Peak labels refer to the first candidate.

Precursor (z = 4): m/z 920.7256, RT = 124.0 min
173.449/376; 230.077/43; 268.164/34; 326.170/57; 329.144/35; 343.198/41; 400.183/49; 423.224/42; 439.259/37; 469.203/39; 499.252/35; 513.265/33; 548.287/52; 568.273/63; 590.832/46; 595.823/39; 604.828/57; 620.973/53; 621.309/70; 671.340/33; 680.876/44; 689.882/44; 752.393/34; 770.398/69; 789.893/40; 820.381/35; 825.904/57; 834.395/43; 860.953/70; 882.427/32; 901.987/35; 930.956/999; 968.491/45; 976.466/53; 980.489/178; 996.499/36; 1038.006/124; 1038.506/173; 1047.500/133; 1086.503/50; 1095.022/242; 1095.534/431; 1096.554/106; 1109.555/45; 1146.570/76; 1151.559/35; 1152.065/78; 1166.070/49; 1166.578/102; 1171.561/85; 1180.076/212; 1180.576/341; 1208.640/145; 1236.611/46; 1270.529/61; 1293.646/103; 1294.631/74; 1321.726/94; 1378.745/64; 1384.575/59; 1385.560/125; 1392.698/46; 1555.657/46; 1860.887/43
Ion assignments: ND internal at 230.077 | PVE internal at 326.170 | NDV internal at 329.144 | GLND internal at 400.183 | PNAGE internal at 469.203 | b11²⁺ at 548.287 | PNAGEV internal at 568.273 | b12-H2O²⁺ at 595.823 | b12²⁺ at 604.828 | y17³⁺ at 620.973 | y17³⁺ iso1 at 621.309 | b14-H2O²⁺ at 680.876 | b14²⁺ at 689.882 | b8-H2O at 752.393 | b8 at 770.398 | y14²⁺ at 789.893 | b17²⁺ at 860.953 | y16²⁺ at 882.427 | b18-NH3²⁺ at 901.987 | y17²⁺ at 930.956 | y8 at 976.466 | y18²⁺ at 980.489 | y19²⁺ at 1038.006 | y19²⁺ iso1 at 1038.506 | y9 at 1047.500 | y20-NH3²⁺ at 1086.503 | y20²⁺ at 1095.022 | y20²⁺ iso1 at 1095.534 | y10 at 1146.570 | y21²⁺ at 1151.559 | y21²⁺ iso1 at 1152.065 | y22-NH3²⁺ at 1171.561 | y22²⁺ at 1180.076 | y22²⁺ iso1 at 1180.576 | b12 at 1208.640 | y23²⁺ at 1236.611 | y11 at 1293.646 | b13 at 1321.726 | b14 at 1378.745 | y12 at 1392.698 | y17 at 1860.887
Match: VKEAGPSTPVEILGLNDVPNAGEVFVATENEKEAR (probable)
Calculated mass: 3678.8741 Da; Mass error: -0.2 ppm; Bond coverage: 16 of 34; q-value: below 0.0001; Order taken from the database: V1-T8, P9-E11, N20-A21, G22-E23, T28-R35

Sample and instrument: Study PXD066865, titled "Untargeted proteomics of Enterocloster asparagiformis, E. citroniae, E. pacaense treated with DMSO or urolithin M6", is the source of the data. Recorded for this sample: material: cell lysate; treatment: vehicle (DMSO); time: 4 h. The protease here was trypsin. Run on Orbitrap Fusion.